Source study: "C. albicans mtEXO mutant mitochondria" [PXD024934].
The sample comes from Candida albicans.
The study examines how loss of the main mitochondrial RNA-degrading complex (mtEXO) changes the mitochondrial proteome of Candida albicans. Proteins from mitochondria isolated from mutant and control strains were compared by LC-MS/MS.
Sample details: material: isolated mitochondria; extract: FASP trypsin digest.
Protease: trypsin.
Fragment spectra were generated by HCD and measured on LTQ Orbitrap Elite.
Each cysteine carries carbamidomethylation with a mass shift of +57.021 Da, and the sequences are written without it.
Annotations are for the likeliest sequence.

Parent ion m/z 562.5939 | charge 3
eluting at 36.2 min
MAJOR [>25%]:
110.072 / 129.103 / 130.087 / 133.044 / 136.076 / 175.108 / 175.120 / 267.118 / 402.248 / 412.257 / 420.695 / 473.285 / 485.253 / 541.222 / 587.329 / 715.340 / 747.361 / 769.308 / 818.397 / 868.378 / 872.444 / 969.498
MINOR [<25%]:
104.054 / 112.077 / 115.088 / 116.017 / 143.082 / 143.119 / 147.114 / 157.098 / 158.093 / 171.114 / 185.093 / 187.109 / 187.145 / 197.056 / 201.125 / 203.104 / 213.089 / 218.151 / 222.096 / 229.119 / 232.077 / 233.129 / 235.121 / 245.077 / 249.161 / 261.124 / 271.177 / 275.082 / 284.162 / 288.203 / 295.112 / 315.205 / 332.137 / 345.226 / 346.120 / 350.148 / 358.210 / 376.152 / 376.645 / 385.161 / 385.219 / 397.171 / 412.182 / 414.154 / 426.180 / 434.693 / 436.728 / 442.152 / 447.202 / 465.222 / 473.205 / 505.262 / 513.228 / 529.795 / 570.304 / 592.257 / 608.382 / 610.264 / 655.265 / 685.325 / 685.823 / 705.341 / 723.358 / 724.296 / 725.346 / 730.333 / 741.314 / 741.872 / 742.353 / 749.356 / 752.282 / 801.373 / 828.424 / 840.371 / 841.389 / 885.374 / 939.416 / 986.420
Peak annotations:
- y1 +R, 175.120
- y2 +L, 288.203
- y3 +G, 345.226
- y4 +G, 402.248
- y5 +A, 473.285
- y6 +N, 587.329
- y7 +C, 747.361
- y8 +A, 818.397
- b4, 442.152
- b5 +V, 541.222
- b7 +GG, 655.265
- b8 +N, 769.308
- b8^2, 385.161
- b9 +V, 868.378
- b9^2, 434.693
- b10 +A, 939.416
- y1-17, 158.093
- y2-17, 271.177
- y4-17, 385.219
- y6-17, 570.304
- y7-17, 730.333
- y8-17, 801.373
- b8-17, 752.282
- b8-18^2, 376.152
- b8-17^2, 376.645
- b9-17^2, 426.180
- a4, 414.154
- a5, 513.228
- a8, 741.314
- ACN internal, 346.120
- CHV internal, 397.171
- imm H, 110.072
- imm C(cam), 133.044
Possible sequences:
1) GSCHVGGNVACNAGGLR (prob. 0.99)
Monoisotopic mass: 1684.7522 Da; Backbone bonds with an ion: 12 of 16; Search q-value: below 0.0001; Protein match: D-2-hydroxyglutarate dehydrogenase, mitochondrial (AIP2, A0A1D8PJK5); Taxon: Candida albicans; Precursor neutral mass: 1684.760 Da; Residues whose order the peaks leave open: G1-H4